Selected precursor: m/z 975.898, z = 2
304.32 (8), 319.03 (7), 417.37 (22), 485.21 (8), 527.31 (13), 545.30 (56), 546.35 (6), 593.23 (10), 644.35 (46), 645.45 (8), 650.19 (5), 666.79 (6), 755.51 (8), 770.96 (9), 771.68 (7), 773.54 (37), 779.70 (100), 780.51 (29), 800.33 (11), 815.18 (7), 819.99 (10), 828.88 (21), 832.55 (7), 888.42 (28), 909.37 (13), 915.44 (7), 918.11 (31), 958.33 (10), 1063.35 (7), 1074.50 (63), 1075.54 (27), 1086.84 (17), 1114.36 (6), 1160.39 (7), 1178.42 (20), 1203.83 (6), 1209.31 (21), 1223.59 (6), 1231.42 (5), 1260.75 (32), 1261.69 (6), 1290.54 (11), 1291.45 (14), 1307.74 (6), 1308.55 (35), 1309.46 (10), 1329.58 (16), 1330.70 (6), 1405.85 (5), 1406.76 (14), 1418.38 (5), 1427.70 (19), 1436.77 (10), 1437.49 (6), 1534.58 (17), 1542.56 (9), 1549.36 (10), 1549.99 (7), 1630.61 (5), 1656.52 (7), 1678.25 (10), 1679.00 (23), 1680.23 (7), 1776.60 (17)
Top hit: FFGGDS(ph)GEWDEVQLER
Chance of being right: 99%
Next best: -
Modifications: phosphorylation on S6
Monoisotopic mass: 1949.7833 Da
Matched intensity: 63%
Bonds covered: 14 of 15
Explained peaks: 304.32 y2, 417.37 y3, 527.31 y4-H2O, 545.30 y4, 546.35 y4 iso1, 593.23 b6-H3PO4, 644.35 y5, 645.45 y5 iso1, 650.19 b7-H3PO4, 755.51 y6-H2O, 773.54 y6, 800.33 y13 2+, 819.99 y14-H2O 2+, 828.88 y14 2+, 888.42 y7, 1063.35 b9, 1074.50 y8, 1075.54 y8 iso1, 1160.39 b10-H2O, 1178.42 b10, 1203.83 y9, 1209.31 b11-H3PO4, 1260.75 y10, 1261.69 y10 iso1, 1308.55 b12-H3PO4, 1309.46 b12-H3PO4 iso1, 1329.58 y11-H3PO4, 1330.70 y11-H3PO4 iso1, 1406.76 b12, 1427.70 y11, 1436.77 b13-H3PO4, 1534.58 b13, 1542.56 y12, 1630.61 b14-NH3, 1656.52 y14, 1776.60 b15

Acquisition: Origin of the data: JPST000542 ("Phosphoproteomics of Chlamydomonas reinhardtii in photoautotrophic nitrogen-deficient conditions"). Recorded for this sample: organism: Chlamydomonas reinhardtii; material: cells; genotype: tar1-1 mutant; medium: photoautotrophic, nitrogen-deficient, air with 5% CO2. Digest: trypsin. Measured on LTQ Orbitrap. Fragment tolerance: 0.5 m/z.